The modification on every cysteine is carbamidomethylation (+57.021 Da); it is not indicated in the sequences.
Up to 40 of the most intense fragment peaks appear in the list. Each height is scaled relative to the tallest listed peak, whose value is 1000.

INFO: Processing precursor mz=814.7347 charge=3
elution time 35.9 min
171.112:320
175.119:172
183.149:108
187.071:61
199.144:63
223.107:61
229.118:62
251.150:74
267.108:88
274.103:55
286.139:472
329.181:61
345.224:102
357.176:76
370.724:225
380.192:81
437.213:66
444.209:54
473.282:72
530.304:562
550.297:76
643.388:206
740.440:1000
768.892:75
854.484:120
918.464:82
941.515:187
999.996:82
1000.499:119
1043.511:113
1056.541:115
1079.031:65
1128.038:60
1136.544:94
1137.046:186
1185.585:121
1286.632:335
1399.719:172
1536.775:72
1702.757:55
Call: GLDASYGIEHLTEDSNPLGQAVR
Probability correct: 99%
Calculated monoisotopic mass: 2441.1823 Da; Precursor error: -0.0 ppm; Matched intensity: 95%; Cleavages seen: 18 of 22; Protein: TadZ-like receiver domain-containing protein (Cthe_1340, A3DF43); Residues: 340-362; Organism: Acetivibrio thermocellus; Observed mass: 2441.182 Da; Order not fixed by the main ion series: G1-L2, G7-E9, A21-V22
Labelled peaks:
171.112:320 b2+
175.119:172 y1+
183.149:108 ?
187.071:61 internal DA
199.144:63 ?
223.107:61 ?
229.118:62 internal LD
251.150:74 internal HL
267.108:88 internal EH
274.103:55 internal DAS
286.139:472 b3+
329.181:61 a4+
345.224:102 y3+
357.176:76 b4+
370.724:225 y7++
380.192:81 internal IEH
437.213:66 internal GIEH
444.209:54 b5+
473.282:72 y4+
530.304:562 y5+
550.297:76 ?
643.388:206 y6+
740.440:1000 y7+
768.892:75 y14++
854.484:120 y8+
918.464:82 y17++
941.515:187 y9+
999.996:82 y18++
1000.499:119 y18++ isotope
1043.511:113 y19++
1056.541:115 y10+
1079.031:65 y20++
1128.038:60 y21-NH3++
1136.544:94 y21++
1137.046:186 y21++ isotope
1185.585:121 y11+
1286.632:335 y12+
1399.719:172 y13+
1536.775:72 y14+
1702.757:55 b16+

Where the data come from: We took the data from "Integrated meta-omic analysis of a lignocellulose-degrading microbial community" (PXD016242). The sample: organism: SEM1b microbial consortium (Ruminiclostridium thermocellum, Coprothermobacter proteolyticus, Methanothermobacter thermautotrophicus and others); material: cells from culture; medium: spruce cellulose medium; time: 13 h. For digestion, trypsin was used. The mass spectrometer used was Q Exactive, with HCD as the fragmentation method.